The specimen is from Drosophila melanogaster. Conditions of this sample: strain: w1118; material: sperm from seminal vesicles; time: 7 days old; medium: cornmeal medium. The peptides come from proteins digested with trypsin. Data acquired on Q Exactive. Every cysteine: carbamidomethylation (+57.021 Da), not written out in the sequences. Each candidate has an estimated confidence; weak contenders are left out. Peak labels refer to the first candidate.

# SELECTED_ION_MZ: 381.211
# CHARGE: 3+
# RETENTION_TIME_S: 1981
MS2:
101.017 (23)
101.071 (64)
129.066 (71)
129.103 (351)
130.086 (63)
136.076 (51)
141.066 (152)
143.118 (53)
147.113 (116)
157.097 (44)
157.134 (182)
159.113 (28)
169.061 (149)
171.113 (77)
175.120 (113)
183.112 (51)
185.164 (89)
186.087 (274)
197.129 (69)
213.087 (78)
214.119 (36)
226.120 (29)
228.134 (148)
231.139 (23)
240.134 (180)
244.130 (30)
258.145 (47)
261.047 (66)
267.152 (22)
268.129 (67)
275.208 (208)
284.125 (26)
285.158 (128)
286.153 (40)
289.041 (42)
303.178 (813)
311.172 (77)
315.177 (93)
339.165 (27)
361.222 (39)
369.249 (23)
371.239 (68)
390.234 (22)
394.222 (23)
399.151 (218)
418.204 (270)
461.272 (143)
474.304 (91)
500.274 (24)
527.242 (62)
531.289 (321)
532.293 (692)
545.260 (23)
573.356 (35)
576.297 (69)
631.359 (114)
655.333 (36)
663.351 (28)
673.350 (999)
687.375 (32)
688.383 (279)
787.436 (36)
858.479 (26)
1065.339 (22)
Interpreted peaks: y1 +K (147.113); y2 +K (275.208); y3 +D (390.234); y4 +A (461.272); y4 2+ (231.139); y5 +D (576.297); y6 +P (673.350); b2 +AN (186.087); b3 +V (285.158); y1-H2O (129.103); y1-NH3 (130.086); b2-NH3 (169.061); b3-NH3 (268.129); b4-NH3 (339.165); b7-H2O (663.351); internal PDA (284.125); internal PDAD (399.151); internal PDADK (527.242)
Proposed peptides:
- ANVAIPDADKK - very high
Theoretical neutral mass: 1140.6139 Da
Cleavages seen: 8 of 10
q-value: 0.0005
Order not shown by the fragments: A1-N2, A4-I5